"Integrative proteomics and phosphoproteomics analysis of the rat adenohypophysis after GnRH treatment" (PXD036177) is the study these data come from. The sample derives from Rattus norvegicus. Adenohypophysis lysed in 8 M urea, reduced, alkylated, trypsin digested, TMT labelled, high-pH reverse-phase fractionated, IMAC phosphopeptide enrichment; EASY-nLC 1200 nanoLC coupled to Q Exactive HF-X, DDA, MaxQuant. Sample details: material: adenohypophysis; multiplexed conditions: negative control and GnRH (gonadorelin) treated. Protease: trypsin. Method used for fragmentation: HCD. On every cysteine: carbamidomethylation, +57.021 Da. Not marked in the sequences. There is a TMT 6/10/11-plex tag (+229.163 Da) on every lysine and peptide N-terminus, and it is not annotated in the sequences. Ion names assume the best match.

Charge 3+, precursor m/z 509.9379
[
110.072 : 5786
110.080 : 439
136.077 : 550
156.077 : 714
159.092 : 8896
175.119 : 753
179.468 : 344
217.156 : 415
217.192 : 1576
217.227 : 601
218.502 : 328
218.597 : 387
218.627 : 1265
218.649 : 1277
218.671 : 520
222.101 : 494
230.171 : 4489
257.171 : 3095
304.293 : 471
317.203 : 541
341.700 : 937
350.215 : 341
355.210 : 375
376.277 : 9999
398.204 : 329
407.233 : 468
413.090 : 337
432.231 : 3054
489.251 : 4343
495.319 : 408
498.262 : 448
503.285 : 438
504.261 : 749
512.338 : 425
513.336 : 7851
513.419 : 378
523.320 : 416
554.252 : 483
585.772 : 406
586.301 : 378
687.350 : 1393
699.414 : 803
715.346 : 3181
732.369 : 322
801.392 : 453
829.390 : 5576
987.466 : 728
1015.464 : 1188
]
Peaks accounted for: 376.277 [y1 +K] | 513.336 [y2 +H] | 257.171 [y2(2+)] | 699.414 [y3 +W] | 350.215 [y3(2+)] | 407.233 [y4(2+) +N] | 317.203 [b1 +S] | 432.231 [b2 +N[+0.9840]] | 489.251 [b3 +G] | 586.301 [b4 +P] | 715.346 [b5 +E] | 829.390 [b6 +N] | 1015.464 [b7 +W] | 341.700 [y3-NH3(2+)] | 687.350 [a5] | 801.392 [a6] | 504.261 [precursor-NH3(3+)] | 110.072 [immonium H] | 159.092 [immonium W] | 230.171 [tag ion]
Candidate peptides:
1) SN[+0.9840]GPENWHK - high
PTMs: deamidation on N2
Mass error: +2.3 ppm
Intensity explained: 80%
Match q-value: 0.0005
Protein match: Carbonic anhydrase 2 (Ca2, P27139)
Protein positions: 10-18
Order not shown by the fragments: none